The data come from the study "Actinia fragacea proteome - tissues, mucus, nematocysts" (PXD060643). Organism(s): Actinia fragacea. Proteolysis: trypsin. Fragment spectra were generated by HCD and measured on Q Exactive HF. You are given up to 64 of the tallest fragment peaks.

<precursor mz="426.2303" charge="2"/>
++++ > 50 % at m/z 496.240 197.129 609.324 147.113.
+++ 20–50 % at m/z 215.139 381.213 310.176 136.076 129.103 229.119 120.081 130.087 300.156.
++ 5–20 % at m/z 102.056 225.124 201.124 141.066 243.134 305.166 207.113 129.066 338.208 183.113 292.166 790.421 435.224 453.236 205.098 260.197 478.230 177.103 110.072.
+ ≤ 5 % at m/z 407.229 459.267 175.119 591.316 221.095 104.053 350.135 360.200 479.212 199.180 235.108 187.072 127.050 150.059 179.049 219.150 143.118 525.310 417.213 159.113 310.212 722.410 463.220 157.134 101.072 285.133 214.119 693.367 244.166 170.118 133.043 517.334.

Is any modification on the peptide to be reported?
None to report.

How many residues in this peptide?
It contains 7 residues.

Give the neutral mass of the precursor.
A neutral mass of 850.446 Da follows from (m/z − 1.00728) × 2.

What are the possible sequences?
ELLDAYK (confidence 0.99)

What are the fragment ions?
147.113 (y1) | 310.176 (y2) | 381.213 (y3) | 496.240 (y4) | 609.324 (y5) | 305.166 (y5^2+) | 722.410 (y6) | 243.134 (b2) | 129.103 (y1-H2O) | 130.087 (y1-NH3) | 292.166 (y2-H2O) | 478.230 (y4-H2O) | 479.212 (y4-NH3) | 591.316 (y5-H2O) | 225.124 (b2-H2O) | 338.208 (b3-H2O) | 453.236 (b4-H2O) | 102.056 (a1) | 215.139 (a2) | 187.072 (internal DA) | 201.124 (internal LD-CO) | 207.113 (internal AY-CO) | 229.119 (internal LD) | 235.108 (internal AY) | 300.156 (internal LDA) | 350.135 (internal DAY) | 463.220 (internal LDAY) | 136.076 (imm Y)